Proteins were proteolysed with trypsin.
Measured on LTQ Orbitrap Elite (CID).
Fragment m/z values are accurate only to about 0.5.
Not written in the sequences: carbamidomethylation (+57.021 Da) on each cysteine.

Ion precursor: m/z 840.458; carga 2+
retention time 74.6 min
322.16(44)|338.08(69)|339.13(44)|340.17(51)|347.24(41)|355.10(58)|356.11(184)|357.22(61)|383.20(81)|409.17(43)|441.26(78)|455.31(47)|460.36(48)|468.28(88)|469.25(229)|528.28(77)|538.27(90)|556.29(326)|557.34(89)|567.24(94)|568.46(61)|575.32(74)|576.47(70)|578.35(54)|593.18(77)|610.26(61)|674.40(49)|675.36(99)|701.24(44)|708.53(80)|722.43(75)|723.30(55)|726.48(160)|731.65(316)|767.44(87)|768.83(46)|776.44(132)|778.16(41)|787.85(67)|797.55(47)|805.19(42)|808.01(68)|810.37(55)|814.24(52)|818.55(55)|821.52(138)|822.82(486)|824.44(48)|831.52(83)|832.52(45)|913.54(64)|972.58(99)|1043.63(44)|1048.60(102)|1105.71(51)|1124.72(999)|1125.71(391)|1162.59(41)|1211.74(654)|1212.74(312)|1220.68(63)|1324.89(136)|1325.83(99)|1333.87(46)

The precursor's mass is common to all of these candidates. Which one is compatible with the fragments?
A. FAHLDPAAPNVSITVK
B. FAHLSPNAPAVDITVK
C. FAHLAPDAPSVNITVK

B - FAHLSPNAPAVDITVK. Counting the matched b and y ions gives 11 for A, 17 for B and 11 for C.

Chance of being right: 0.99
What each peak is: 338.08 b3-H2O, 347.24 y3, 356.11 b3, 357.22 b3 13C, 441.26 a4, 460.36 y4, 468.28 b9^2, 469.25 b4, 528.28 a5, 538.27 b5-H2O, 556.29 b5, 557.34 b5 13C, 575.32 y5, 674.40 y6, 731.65 y14^2, 767.44 b7, 821.52 b8-NH3, 824.44 y8-H2O, 831.52 prec-H2O^2, 913.54 y9, 1105.71 b11, 1124.72 y11, 1125.71 y11 13C, 1211.74 y12, 1212.74 y12 13C, 1220.68 b12, 1324.89 y13, 1325.83 y13 13C, 1333.87 b13